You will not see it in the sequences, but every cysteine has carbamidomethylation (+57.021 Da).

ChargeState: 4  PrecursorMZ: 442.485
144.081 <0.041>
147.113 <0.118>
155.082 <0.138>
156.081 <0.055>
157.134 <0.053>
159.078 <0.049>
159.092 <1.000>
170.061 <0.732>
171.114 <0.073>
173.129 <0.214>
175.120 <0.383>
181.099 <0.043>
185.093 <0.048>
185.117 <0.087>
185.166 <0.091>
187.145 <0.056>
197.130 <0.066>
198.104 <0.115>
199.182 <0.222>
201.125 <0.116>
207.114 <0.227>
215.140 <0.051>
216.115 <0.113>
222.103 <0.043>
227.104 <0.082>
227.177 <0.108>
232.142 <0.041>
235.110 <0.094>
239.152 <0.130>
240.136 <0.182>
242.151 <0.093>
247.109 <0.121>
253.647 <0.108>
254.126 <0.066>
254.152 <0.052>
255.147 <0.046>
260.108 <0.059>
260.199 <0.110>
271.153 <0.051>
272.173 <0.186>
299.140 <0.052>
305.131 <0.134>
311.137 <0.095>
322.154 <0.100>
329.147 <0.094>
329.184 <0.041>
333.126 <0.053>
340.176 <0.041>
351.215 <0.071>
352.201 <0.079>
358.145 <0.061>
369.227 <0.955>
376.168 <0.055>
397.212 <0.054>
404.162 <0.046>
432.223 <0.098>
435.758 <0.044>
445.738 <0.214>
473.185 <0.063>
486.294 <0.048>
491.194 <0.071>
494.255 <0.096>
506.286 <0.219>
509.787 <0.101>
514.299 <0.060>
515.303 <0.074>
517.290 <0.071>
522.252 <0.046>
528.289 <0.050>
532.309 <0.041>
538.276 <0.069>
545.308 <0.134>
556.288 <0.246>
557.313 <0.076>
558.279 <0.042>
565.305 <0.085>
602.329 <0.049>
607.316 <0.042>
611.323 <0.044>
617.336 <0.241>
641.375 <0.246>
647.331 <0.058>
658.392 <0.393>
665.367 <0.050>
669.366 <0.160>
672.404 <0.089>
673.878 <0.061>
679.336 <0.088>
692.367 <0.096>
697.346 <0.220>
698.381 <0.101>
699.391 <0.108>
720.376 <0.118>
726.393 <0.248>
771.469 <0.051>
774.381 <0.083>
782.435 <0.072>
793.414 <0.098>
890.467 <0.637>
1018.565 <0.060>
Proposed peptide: WYASLQKPTWHPPR
Conf.: confident
Mods: none; Share of listed intensity explained: 37%; Backbone bonds with an ion: 9 of 13; Species: Zalophus californianus; Measured neutral mass: 1765.911 Da; Residues the ladder does not order: W1-A3, S4-Q6
Identified fragments:
  159.092 imm(W)
  175.120 y1
  185.117 y3++
  253.647 y4++
  255.147 y2-NH3
  272.173 y2
  322.154 a2
  329.184 internal SLQ
  351.215 y3-H2O
  352.201 y3-NH3
  369.227 y3
  397.212 y6++
  445.738 y7++
  506.286 y4
  509.787 y8++
  522.252 internal PTWH
  565.305 y9-NH3++
  665.367 y11-NH3++
  673.878 y11++
  692.367 y5
  793.414 y6
  890.467 y7
  1018.565 y8

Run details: The analysed material came from Zalophus californianus. Post-mortem CSF (100 µg protein) lysed in SDS/TEAB, reduced with DTT, alkylated with chloroacetamide, S-Trap trypsin digestion, C18 cleanup; nano-LC C18 65 min gradient on Orbitrap Fusion Lumos, positive mode, DDA with HCD. Sample conditions: material: cerebrospinal fluid; setting: stranded animals in rehabilitation, collected post-mortem. The peptides come from proteins digested with trypsin. MS instrument: Orbitrap Fusion Lumos.